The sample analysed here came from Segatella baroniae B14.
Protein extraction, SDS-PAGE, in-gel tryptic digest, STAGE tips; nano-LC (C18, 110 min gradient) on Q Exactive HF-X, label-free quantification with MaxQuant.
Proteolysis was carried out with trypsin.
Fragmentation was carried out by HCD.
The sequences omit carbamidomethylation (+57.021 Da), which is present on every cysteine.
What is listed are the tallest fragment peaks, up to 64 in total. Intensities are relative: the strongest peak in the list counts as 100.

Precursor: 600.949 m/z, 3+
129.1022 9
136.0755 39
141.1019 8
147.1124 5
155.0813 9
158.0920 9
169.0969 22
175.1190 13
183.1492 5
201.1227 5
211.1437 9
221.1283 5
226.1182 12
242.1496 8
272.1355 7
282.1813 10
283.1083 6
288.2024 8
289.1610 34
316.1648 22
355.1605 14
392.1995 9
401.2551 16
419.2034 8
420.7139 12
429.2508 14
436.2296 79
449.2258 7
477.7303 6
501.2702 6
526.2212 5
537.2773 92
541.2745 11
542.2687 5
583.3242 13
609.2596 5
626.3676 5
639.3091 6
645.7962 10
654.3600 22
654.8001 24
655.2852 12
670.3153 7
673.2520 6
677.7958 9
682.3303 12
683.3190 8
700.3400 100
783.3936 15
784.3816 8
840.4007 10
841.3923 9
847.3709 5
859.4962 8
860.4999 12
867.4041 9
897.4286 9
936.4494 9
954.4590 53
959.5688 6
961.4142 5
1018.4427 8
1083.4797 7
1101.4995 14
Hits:
  IPAFPGAEGGGM[Oxidation]YTFGGR | high
Formula: C81H117N21O24S; Monoisotopic mass: 1799.8301 Da; Bond coverage: 13 of 17; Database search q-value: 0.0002; From protein: Uncharacterized protein (PBR_1730, D8DW09); Position in protein: 81-98; Protein's organism: Segatella baroniae
Peak identities:
136.08,imm. Y
141.10,internal-PA-CO
155.08,internal-PG
158.09,y1-NH3
169.10,internal-PA
175.12,y1
183.15,a2
211.14,b2
226.12,internal-PGA
272.14,y3-NH3
282.18,b3
289.16,y3
316.16,internal-PAF
355.16,internal-PGAE
401.26,a4
419.20,y4-NH3
429.25,b4
436.23,y4
537.28,y5
541.27,internal-PAFPGA
583.32,b6
626.37,a7
654.36,b7
677.80,y14-H2O(2+)
682.33,y6-H2O
683.32,y6-NH3
700.34,y6
783.39,b8
840.40,y8-CH4SO
847.37,y7
936.45,b11-H2O
954.46,b11
961.41,y9
1018.44,y10
1083.48,b12-H2O
1101.50,b12